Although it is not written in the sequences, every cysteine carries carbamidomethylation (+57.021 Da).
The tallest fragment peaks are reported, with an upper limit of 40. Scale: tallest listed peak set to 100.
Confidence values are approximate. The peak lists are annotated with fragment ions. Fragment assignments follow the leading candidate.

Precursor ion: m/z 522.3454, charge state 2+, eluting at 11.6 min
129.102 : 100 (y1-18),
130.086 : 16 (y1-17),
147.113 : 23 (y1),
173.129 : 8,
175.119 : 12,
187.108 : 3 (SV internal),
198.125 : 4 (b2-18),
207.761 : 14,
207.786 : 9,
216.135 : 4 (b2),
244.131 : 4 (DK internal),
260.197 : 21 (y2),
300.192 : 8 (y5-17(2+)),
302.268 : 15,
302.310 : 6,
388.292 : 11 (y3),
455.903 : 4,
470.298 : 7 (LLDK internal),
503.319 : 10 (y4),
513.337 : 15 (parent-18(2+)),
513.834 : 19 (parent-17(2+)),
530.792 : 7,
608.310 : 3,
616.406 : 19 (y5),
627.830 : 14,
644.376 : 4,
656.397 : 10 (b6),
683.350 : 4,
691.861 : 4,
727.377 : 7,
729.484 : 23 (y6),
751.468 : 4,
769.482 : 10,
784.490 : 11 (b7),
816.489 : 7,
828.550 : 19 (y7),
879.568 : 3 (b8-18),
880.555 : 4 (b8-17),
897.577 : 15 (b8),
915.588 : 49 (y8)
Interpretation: KSVLLDKIK
Match confidence: confident
Mass error: +1.2 ppm | Explained intensity: 75% | Backbone bonds with an ion: 8 of 8 | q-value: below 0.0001 | From protein: Collagen alpha-3(VI) chain (COL6A3, P12111) | Residues: 2466-2474 | Stretches of unproven order: none

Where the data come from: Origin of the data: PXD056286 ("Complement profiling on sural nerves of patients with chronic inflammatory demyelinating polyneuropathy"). In terms of species, the sample is from Homo sapiens. Recorded for this sample: material: sural nerve. Digestion protease: trypsin. MS instrument: Q Exactive HF | fragmentation: HCD.